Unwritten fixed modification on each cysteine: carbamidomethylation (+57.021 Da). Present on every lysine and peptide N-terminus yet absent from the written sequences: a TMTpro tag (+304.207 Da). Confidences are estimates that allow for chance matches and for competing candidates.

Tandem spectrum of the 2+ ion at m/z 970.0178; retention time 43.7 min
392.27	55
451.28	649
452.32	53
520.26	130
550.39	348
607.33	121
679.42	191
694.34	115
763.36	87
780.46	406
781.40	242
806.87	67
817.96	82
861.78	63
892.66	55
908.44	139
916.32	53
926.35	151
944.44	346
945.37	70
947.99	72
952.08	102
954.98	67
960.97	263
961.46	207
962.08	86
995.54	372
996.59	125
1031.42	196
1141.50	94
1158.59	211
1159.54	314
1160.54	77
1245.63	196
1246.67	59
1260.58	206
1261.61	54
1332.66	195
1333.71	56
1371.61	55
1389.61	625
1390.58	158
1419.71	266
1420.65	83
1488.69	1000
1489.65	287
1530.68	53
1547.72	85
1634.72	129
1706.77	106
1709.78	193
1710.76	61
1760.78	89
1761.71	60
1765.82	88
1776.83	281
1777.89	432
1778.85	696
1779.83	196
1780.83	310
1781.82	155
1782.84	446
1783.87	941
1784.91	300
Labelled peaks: 392.27 b1 | 451.28 y1 | 452.32 y1 iso1 | 520.26 b2 | 550.39 y2 | 607.33 b3 | 679.42 y3 | 694.34 b4 | 763.36 b5-H2O | 780.46 y4 | 781.40 b5 | 908.44 y5 | 926.35 b6-H2O | 944.44 b6 | 945.37 b6 iso1 | 960.97 precursor-H2O 2+ | 995.54 y6 | 996.59 y6 iso1 | 1031.42 b7 | 1141.50 b8-H2O | 1158.59 y7 | 1159.54 b8 | 1160.54 b8 iso1 | 1245.63 y8 | 1246.67 y8 iso1 | 1260.58 b9 | 1261.61 b9 iso1 | 1332.66 y9 | 1333.71 y9 iso1 | 1371.61 b10-H2O | 1389.61 b10 | 1390.58 b10 iso1 | 1419.71 y10 | 1420.65 y10 iso1 | 1488.69 b11 | 1489.65 b11 iso1 | 1530.68 y11-NH3 | 1547.72 y11
Best candidate: SQSSSYSQTEVK - 0.99
Mods: only the fixed ones; Formula: C70[13C]14H137N17[15N]4O30; Theoretical neutral mass: 1938.0191 Da; Error: +1.0 ppm; Intensity explained: 60%; Bonds covered: 11 of 11; Observed mass: 1938.021 Da

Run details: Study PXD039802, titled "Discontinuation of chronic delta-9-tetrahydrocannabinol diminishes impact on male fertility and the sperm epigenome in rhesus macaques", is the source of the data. Sample source (organism): Macaca mulatta. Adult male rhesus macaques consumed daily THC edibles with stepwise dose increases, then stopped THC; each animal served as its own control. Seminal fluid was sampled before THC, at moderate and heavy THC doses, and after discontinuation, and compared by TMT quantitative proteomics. Conditions of this sample: run type: fraction series; material: seminal fluid; mixed conditions: pre-THC, moderate THC, heavy THC and post-discontinuation samples plus pooled reference. Protease: trypsin. The data come from Orbitrap Fusion. MS2 resolution: low (0.5 m/z tolerance).